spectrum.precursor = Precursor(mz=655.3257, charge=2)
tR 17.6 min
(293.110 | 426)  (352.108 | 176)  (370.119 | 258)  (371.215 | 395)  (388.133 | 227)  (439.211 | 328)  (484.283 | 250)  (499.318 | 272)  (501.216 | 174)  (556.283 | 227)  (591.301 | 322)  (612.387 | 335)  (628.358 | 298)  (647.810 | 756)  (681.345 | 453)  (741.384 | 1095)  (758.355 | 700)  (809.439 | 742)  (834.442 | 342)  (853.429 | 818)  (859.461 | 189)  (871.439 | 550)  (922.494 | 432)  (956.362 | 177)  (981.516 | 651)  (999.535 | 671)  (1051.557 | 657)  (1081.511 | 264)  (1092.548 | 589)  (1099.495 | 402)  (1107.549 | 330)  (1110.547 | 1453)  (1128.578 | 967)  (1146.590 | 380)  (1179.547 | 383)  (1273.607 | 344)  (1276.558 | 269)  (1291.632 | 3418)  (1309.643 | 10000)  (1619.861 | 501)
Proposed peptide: EEELKELKEY
Conf.: very strong, 99%
Cleavages seen: 8 of 9; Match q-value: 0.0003; Protein: PSME3-interacting protein (PSME3IP1, Q9GZU8); Protein's organism: Homo sapiens; Precursor neutral mass: 1308.637 Da
Ion assignments:
y5: 681.35
y6: 809.44
y8: 1051.56
b3: 388.13
b4: 501.22
b6: 758.36
b7: 871.44
b8: 999.54
b9: 1128.58
y2-H2O: 293.11
b3-H2O: 370.12
b7-H2O: 853.43
b8-H2O: 981.52
b9-NH3²⁺: 556.28
parent: 1309.64
internal KELK: 499.32

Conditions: The material is from Homo sapiens. Sample conditions: material: pleural effusion cells; clinical group: epithelioid malignant pleural mesothelioma; extract: HLA class I peptides (W6/32 immunoprecipitation). Sample preparation did not include digestion with a protease. Note that the instrument was Bruker Daltonics timsTOF series.